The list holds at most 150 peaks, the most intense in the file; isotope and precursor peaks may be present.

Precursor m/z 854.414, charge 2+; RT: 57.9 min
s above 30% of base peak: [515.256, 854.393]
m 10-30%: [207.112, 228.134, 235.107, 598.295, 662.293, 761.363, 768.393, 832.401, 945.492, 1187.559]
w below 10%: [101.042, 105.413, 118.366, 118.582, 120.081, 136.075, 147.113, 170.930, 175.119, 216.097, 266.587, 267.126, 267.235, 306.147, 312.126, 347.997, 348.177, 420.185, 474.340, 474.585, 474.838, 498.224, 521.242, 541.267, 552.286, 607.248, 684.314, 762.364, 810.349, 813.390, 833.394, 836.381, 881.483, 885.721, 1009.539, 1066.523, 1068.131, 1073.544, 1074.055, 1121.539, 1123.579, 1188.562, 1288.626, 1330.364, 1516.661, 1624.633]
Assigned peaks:
120.081,imm(F)
175.119,y1
207.112,a2
216.097,internal NT
235.107,b2
306.147,b3
420.185,b4
498.224,y4-NH3
515.256,y4
521.242,b5
598.295,y5-CH4SO
662.293,y5
761.363,y6
762.364,y6 isotope
832.401,y7
881.483,y8-CH4SO
945.492,y8
1009.539,y9-CH4SO
1073.544,y9
1288.626,y11
1516.661,b14-NH3
Best match: SFANTNQLAVM[Oxidation]PQDR, very strong, 99%
PTMs: oxidation on M11
Calculated mass: 1706.8046 Da
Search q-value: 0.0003
Precursor neutral mass: 1706.813 Da
Stretches of unproven order: S1-F2, P12-D14

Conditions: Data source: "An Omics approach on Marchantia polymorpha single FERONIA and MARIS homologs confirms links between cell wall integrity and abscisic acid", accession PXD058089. Organism(s): Marchantia polymorpha. Sample details: run type: fraction series; material: thallus with rhizoids; pooled conditions: Tak-1, Tak-2, Mpfer-1, Mpmri-1; extract: strong cation exchange fractionation; fraction: SCX fraction 6. enzyme=trypsin. The spectra come from Q Exactive Plus, and fragmentation was by HCD.